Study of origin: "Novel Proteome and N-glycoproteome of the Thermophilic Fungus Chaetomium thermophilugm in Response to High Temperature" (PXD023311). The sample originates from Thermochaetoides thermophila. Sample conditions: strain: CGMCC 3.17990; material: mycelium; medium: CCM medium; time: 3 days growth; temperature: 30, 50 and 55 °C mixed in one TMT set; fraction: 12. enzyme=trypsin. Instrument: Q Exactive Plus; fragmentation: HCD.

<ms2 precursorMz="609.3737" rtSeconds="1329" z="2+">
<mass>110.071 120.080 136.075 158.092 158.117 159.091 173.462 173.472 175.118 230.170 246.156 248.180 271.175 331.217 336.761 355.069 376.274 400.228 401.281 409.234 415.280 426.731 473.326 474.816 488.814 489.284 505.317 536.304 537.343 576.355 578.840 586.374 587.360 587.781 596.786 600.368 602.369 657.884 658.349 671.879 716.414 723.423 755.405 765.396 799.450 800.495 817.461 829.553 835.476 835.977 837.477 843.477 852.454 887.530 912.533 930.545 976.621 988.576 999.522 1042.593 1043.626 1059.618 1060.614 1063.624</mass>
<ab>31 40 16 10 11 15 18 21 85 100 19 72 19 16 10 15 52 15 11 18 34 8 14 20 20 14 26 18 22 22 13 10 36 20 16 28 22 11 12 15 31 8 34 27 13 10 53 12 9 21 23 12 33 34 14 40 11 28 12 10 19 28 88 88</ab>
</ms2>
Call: [TMT6plex]-TSALNTLIR
Confidence in the match: 0.99
Next best: nothing close
Formula: C50[13C]4H97N14[15N]O16; Theoretical neutral mass: 1216.7342 Da; Intensity explained: 32%; Cleavages seen: 8 of 8; Stretches of unproven order: none
Fragment matches: 158.092 = y1-NH3; 175.118 = y1; 230.170 = tag ion; 271.175 = y2-NH3; 331.217 = b1; 401.281 = y3; 489.284 = b3; 600.368 = parent-H2O²⁺; 602.369 = b4; 716.414 = b5; 799.450 = b6-H2O; 800.495 = y7; 817.461 = b6; 887.530 = y8; 912.533 = b7-H2O; 930.545 = b7; 1043.626 = b8